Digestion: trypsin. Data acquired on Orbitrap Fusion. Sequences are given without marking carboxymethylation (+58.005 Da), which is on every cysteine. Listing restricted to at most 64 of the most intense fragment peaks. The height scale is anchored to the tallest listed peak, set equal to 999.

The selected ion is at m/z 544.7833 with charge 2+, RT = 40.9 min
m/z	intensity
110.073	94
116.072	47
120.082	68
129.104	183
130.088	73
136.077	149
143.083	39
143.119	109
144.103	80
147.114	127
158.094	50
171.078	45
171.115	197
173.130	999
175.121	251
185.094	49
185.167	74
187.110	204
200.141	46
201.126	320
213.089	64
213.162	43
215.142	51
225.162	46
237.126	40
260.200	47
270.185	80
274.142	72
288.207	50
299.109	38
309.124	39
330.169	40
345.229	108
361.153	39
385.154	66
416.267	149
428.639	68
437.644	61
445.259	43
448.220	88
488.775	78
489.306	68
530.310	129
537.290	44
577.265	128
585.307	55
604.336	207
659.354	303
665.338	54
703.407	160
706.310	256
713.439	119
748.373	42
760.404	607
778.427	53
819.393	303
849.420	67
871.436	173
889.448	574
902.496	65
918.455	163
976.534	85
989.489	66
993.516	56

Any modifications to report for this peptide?
Nope.

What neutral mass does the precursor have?
With 1.00728 as the proton mass, (m/z − 1.00728) × 2 = 1087.552 Da.

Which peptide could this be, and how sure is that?
VAVLEESGER
Confidence: 0.99

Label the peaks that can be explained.
143.12 a2, 158.09 y1-NH3, 171.12 b2, 175.12 y1, 270.19 b3, 448.22 y4, 577.27 y5, 706.31 y6, 819.39 y7, 918.46 y8, 989.49 y9

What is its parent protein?
NudC domain-containing protein 3 (A0A8D1UJJ7), residues 255 to 264; the same sequence is also encoded elsewhere (other genes: 4).

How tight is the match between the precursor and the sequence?
The m/z should be 544.7828 in theory, so the error is +1.0 ppm.